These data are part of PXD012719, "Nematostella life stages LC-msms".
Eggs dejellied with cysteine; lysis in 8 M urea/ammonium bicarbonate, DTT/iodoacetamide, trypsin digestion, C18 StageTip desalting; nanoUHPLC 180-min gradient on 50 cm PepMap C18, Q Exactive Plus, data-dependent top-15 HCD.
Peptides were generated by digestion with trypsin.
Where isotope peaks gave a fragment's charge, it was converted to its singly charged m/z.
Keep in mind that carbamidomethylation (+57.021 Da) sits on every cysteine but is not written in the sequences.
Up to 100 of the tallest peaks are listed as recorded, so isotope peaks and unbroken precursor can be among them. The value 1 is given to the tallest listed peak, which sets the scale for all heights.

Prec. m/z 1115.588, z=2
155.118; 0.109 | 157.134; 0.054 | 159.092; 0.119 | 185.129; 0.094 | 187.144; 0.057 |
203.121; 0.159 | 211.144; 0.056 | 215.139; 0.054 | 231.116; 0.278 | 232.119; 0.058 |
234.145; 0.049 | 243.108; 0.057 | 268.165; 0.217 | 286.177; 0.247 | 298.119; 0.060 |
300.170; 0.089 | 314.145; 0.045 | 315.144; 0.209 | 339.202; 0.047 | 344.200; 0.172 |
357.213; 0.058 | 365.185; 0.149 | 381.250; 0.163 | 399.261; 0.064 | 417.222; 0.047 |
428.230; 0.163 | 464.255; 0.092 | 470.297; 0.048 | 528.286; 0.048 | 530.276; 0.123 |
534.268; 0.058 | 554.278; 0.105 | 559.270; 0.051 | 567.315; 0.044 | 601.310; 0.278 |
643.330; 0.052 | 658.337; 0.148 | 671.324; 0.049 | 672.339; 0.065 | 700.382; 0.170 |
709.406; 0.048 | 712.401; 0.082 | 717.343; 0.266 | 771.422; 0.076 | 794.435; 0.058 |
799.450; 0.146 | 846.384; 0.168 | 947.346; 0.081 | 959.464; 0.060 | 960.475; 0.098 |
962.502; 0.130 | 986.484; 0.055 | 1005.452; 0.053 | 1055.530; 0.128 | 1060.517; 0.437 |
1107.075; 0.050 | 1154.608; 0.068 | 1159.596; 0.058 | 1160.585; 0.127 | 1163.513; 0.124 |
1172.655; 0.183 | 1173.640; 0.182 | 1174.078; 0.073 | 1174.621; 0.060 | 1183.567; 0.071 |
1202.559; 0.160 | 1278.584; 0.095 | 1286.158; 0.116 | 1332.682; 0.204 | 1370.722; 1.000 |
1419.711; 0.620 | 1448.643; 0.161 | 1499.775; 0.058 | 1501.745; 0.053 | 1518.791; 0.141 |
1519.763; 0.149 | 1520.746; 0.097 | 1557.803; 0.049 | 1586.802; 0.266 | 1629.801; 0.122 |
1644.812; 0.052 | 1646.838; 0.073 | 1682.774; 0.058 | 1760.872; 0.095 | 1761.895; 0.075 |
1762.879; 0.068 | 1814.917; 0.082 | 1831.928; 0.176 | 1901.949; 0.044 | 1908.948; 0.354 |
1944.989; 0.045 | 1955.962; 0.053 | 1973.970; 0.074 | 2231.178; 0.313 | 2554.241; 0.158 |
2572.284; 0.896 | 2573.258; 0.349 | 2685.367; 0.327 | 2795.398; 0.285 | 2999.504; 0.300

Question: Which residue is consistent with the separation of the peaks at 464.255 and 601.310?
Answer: The gap amounts to 137.055; the matching residue is histidine (H) at residue mass 137.059.

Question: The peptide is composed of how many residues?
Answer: Residue count: 20.

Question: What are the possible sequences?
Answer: AITIANQVSCPLYVVHVMSK - 99%

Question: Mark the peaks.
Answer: 157.134 [a(2)], 185.129 [b(2)], 234.145 [y(2)], 268.165 [b(3)-H2O], 286.177 [b(3)], 314.145 [internal ANQ], 365.185 [y(3)], 381.250 [b(4)-H2O], 399.261 [b(4)], 464.255 [y(4)], 470.297 [b(5)], 567.315 [b(6)-NH3], 601.310 [y(5)], 658.337 [y(11)-NH3 2+], 700.382 [y(6)], 709.406 [internal PLYVVH], 712.401 [b(7)], 794.435 [b(8)-NH3], 799.450 [y(7)], 962.502 [y(8)], 1107.075 [parent-NH3 2+], 1172.655 [y(10)], 1332.682 [y(11)], 1419.711 [y(12)], 1501.745 [y(13)-NH3], 1518.791 [y(13)], 1629.801 [y(14)-NH3], 1646.838 [y(14)], 1760.872 [y(15)], 1814.917 [y(16)-NH3], 1831.928 [y(16)], 1944.989 [y(17)]

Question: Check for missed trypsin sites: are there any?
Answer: Zero missed sites.